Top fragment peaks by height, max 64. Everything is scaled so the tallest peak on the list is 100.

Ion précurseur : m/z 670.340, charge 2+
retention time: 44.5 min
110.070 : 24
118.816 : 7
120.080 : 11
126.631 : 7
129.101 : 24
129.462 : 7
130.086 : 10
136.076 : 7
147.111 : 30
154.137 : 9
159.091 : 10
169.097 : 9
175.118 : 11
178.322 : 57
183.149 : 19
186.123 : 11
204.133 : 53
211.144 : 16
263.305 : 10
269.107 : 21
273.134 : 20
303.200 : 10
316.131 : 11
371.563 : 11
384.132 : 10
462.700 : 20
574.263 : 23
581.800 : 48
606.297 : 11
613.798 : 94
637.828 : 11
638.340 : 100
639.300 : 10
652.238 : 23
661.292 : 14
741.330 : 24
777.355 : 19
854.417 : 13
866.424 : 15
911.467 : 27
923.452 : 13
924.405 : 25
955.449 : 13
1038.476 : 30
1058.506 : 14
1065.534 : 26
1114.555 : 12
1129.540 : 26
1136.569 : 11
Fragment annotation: {"y1": 147.11, "y2": 204.13, "y3": 303.20, "y8": 911.47, "y9": 1058.51, "y10": 1129.54, "y11 2+": 613.80, "b2": 211.14, "b7": 777.36, "b8": 924.41, "b10": 1136.57, "y1-H2O": 129.10, "y1-NH3": 130.09, "y2-H2O": 186.12, "y10-CH4SO": 1065.53, "y11-CH4SO 2+": 581.80, "b5-H2O": 574.26, "a2": 183.15, "p-CH4SO 2+": 638.34, "internal PAM(ox)": 316.13, "immonium Y": 136.08}
Rank 1: LPAM(ox)YGQM(ox)LVGK
Conf.: 99%
Theoretical neutral mass: 1338.6676 Da
Observed mass: 1338.665 Da
Residues the ladder does not order: Y5-Q7

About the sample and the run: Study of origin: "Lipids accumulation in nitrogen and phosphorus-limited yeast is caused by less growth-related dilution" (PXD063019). The study covers Yarrowia lipolytica and Rhodotorula toruloides. The sample: strain: IFO0880; material: cells; method: label-free data-dependent acquisition, Orbitrap Fusion Lumos. Protease for the digest: trypsin. Fragmentation: HCD.